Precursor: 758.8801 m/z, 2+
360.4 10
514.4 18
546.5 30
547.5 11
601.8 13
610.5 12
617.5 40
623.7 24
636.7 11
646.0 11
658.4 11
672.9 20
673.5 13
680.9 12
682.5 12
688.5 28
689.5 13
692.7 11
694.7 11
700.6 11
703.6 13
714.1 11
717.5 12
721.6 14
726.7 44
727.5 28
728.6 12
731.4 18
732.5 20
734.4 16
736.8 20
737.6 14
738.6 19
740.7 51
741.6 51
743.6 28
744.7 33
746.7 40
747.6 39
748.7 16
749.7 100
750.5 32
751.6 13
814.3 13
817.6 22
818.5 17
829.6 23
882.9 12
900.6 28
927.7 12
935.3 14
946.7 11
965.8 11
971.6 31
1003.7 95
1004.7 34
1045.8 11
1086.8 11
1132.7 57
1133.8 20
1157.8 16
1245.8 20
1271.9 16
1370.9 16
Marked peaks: y(3) at 360.4; b(5) at 514.4; y(5) at 546.5; y(5) 13C at 547.5; y(6) at 617.5; y(12)++ at 623.7; b(7)-H2O at 682.5; y(7) at 688.5; y(7) 13C at 689.5; b(7) at 700.6; prec-H2O++ at 749.7; y(8) at 817.6; b(8) at 829.6; b(9) at 900.6; y(9) at 946.7; b(10) at 971.6; y(10) at 1003.7; y(10) 13C at 1004.7; b(11) at 1086.8; y(11) at 1132.7; y(11) 13C at 1133.8; b(12) at 1157.8; y(12) at 1245.8; b(13) at 1271.9; b(14) at 1370.9
Potential peptides:
- TAVLEGEEAADANVK - 99%
Modified residues: none; Formula: C63H105N17O26; Monoisotopic mass: 1515.7417 Da; Error: +2.6 ppm; Bonds covered: 12 of 14; Precursor neutral mass: 1515.746 Da

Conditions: This one is from Selaginella moellendorffii. Recorded for this sample: run type: fraction series; material: green tissue; extract: native protein extract, size exclusion chromatography; fraction: SEC fraction 20. The protein sample was treated with trypsin for digestion. Acquisition instrument: Orbitrap Fusion Lumos. Fragments were measured at unit resolution, so match them within 0.5 m/z.